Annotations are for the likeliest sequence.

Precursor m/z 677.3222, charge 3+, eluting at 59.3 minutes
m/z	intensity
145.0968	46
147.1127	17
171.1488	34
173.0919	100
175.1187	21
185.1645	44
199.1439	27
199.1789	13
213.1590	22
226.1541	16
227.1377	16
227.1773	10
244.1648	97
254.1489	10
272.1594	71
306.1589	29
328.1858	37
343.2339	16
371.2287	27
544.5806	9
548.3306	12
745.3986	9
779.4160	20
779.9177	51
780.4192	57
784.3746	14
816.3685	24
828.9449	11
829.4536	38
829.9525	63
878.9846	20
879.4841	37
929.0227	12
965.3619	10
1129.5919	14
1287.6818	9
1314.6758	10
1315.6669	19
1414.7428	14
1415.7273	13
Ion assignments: {"175.1187": "y1", "306.1589": "y2", "965.3619": "y7", "816.3685": "y15 2+", "213.1590": "b2", "328.1858": "b3", "784.3746": "y15-CH4SO 2+", "185.1645": "a2"}
Sequences that fit:
- VLDAPGGGSVLVM(+15.99)EHMDMR | likely
- VLDAPGGGSVLVMEHM(+15.99)DMR | long shot
Positional isomers that this scan does not fully resolve.
Precursor neutral mass: 2028.945 Da

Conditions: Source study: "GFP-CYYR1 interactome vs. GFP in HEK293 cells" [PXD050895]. The sample material stems from Homo sapiens. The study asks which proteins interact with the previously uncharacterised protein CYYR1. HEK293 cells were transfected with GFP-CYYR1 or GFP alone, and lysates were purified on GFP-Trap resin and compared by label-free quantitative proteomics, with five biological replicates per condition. Experimental condition: strain: HEK293; material: cell lysate; extract: GFP-Trap affinity pull-down. Enzyme: trypsin. Tandem mass spectra were obtained on Q Exactive HF-X by means of HCD fragmentation.